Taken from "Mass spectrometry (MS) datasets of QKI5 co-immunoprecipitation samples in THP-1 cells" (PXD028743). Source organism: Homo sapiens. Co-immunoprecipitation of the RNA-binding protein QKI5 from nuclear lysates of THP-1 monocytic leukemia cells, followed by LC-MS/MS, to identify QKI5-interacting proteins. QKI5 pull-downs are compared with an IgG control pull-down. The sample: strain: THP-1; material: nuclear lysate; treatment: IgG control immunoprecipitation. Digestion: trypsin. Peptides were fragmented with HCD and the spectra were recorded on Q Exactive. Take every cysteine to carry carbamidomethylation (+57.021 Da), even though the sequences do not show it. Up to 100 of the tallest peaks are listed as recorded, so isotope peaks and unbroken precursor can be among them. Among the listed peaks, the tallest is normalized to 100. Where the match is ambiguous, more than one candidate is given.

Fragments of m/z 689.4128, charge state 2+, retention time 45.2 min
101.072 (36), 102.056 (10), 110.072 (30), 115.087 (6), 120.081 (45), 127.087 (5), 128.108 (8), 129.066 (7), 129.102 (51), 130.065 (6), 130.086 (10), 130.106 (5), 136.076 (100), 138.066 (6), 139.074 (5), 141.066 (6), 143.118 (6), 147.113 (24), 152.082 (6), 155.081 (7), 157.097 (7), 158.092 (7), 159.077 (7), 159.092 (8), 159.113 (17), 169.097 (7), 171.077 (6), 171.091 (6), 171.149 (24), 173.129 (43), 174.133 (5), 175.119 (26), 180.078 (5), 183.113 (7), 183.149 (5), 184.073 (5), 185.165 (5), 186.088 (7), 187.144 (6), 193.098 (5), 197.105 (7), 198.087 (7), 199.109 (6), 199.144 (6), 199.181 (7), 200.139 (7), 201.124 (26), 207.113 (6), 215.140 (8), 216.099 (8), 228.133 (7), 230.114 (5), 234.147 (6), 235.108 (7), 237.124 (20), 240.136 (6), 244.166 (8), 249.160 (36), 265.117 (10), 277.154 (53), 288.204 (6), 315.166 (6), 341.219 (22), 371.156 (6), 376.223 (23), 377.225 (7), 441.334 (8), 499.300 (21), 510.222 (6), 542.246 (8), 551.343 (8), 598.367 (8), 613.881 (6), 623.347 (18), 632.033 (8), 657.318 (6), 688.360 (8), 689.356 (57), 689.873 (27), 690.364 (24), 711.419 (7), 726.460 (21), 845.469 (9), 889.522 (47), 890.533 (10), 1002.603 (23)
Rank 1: LYVIYKVPQVR
Posterior probability: 99%
Mods: none; Formula: C67H108N16O15; Monoisotopic mass: 1376.8180 Da; Explained intensity: 35%; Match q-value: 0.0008; Source protein: U2 small nuclear ribonucleoprotein A' (SNRPA1, P09661); Measured neutral mass: 1376.811 Da; Order taken from the database: L1-Y2, P8-V10
Peak annotations: 136.076 (immonium Y), 277.154 (b2), 889.522 (y7), 101.072 (immonium Q), 249.160 (a2), 175.119 (y1), 376.223 (b3), 1002.603 (y8), 499.300 (y4), 726.460 (y6), 890.533 (y7 iso1), 598.367 (y5), 551.343 (y9^2), 158.092 (y1-17), 377.225 (b3 iso1)